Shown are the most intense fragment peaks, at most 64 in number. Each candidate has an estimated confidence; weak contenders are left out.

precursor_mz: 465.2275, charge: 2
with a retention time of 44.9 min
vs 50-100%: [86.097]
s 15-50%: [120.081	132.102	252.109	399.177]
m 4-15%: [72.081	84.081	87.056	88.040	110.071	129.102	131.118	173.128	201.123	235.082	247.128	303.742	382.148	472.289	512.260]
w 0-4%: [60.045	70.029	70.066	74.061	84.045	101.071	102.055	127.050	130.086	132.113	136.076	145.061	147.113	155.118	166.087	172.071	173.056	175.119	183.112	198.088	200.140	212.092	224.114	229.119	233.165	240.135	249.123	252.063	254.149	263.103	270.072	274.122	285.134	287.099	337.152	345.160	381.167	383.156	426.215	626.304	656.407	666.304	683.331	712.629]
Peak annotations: imm(L/I) = 86.097 | y1 = 132.102 | b2 = 252.109 | b3 = 399.177 | imm(F) = 120.081 | imm(D) = 88.040 | b2-NH3 = 235.082 | a1 = 87.056 | b4 = 512.260 | imm(H) = 110.071 | y2 = 247.128 | b3-NH3 = 382.148 | int. GD = 173.056 | int. NG = 172.071 | b3-H2O = 381.167 | b6 = 683.331 | int. NGD = 287.099 | a2 = 224.114 | int. GD-CO = 145.061 | y2-H2O = 229.119 | int. HF = 285.134 | b5 = 626.304 | b6-NH3 = 666.304
ID: NHFLNGDL [99%]
Mods: none
Formula: C41H60N12O13
Calculated monoisotopic mass: 928.4403 Da
Precursor error: +0.2 ppm
Intensity explained: 73%
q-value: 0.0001

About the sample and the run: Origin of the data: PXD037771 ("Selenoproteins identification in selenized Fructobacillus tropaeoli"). Species of origin: Fructobacillus tropaeoli. Recorded for this sample: strain: CRL 2034; material: cell-free extract; medium: MRSf; time: 24 h growth; extract: size-exclusion chromatography selenium peak fraction, trypsin digest. Digest: trypsin. Recorded with HCD fragmentation (instrument: Q Exactive HF).